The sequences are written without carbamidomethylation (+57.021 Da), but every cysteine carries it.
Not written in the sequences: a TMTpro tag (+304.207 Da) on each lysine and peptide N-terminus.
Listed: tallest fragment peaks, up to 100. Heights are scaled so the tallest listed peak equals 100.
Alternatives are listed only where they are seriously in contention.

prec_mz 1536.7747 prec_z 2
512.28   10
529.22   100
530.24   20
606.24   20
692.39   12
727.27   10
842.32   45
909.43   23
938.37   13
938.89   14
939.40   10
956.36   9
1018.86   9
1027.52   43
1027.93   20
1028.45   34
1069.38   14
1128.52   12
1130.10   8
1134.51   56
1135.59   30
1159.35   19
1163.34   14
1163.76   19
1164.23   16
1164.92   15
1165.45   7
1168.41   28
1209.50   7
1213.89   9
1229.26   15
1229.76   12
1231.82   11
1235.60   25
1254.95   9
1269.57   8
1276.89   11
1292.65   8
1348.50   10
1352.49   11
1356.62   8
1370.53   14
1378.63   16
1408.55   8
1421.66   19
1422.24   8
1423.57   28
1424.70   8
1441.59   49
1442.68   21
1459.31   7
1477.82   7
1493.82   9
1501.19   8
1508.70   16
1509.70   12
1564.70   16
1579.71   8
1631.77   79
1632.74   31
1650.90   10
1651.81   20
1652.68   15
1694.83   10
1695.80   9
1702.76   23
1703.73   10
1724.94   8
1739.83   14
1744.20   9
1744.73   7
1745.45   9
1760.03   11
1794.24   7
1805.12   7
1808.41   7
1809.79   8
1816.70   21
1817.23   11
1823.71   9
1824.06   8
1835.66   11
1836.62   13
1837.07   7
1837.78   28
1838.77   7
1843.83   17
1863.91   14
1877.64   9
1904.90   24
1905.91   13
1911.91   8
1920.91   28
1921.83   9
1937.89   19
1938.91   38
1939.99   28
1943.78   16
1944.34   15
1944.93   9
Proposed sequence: DFCN[Deamidated]NLVTTAPLWTPQPPADPGSLR
Match probability: 85%
Other contenders: DFCNN[Deamidated]LVTTAPLWTPQPPADPGSLR, 10%
The site of the modification is ambiguous.
Chemical formula: C131[13C]7H211N33[15N]2O42S
Theoretical neutral mass: 3071.5347 Da
Error: +0.0 ppm
Explained intensity: 52%
Backbone bonds with an ion: 13 of 24
Residues whose order the peaks leave open: D1-C3, P11-L12, P15-Q16, P17-D20, P21-R25
Peaks accounted for, assuming the first:
529.22,y5
530.24,y5 isotope
727.27,b3
842.32,b4
909.43,y9
938.37,b5-H2O
956.36,b5
1069.38,b6
1134.51,y11
1135.59,y11 isotope
1168.41,b7
1235.60,y12
1269.57,b8
1352.49,b9-H2O
1370.53,b9
1421.66,y13
1423.57,b10-H2O
1424.70,b10-H2O isotope
1441.59,b10
1442.68,b10 isotope
1631.77,y15
1632.74,y15 isotope
1651.81,b12
1652.68,b12 isotope
1702.76,y16
1703.73,y16 isotope
1837.78,b13
1838.77,b13 isotope
1904.90,y18
1905.91,y18 isotope
1920.91,b14-H2O
1938.91,b14
1939.99,b14 isotope

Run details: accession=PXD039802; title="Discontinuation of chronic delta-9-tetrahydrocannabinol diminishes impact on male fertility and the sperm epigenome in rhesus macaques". In terms of species, the sample is from Macaca mulatta. The sample: run type: fraction series; material: seminal fluid; mixed conditions: pre-THC, moderate THC, heavy THC and post-discontinuation samples plus pooled reference. The proteins were cleaved with trypsin. Source instrument: Orbitrap Fusion. Low-resolution MS/MS; allow 0.5 m/z on fragment masses.